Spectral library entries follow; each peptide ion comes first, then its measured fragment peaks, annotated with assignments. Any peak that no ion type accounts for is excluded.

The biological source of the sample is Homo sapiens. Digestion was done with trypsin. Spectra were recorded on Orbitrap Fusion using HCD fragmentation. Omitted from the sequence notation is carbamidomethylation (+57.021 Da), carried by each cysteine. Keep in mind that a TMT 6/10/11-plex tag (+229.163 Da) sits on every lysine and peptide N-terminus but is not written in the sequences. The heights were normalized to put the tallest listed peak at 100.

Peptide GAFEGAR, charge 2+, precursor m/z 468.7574
[
175.1186   100.0 y_1
691.3600   46.1 b_5
505.2963   45.9 b_3
158.0921   45.7 y_1-NH3
303.1770   45.2 y_3
230.1699   33.5 cleaved tag
358.2282   31.8 b_2
634.3386   31.7 b_4
120.0805   24.0 immonium F
112.0867   17.1 immonium R-NH3
606.3437   16.3 a_4
286.1505   16.1 y_3-NH3
229.1291   14.9 y_2-NH3
734.4020   14.4 a_6
477.3015   12.8 a_3
330.2333   10.7 a_2
287.1911   10.1 b_1
579.2870   8.8 y_5
762.3948   8.6 b_6
650.3243   6.6 y_6
432.2194   6.0 y_4
415.1931   5.5 y_4-NH3
259.1962   4.7 a_1
277.1177   4.5 internal FE
246.1557   4.5 y_2
]
Est. probability: 99%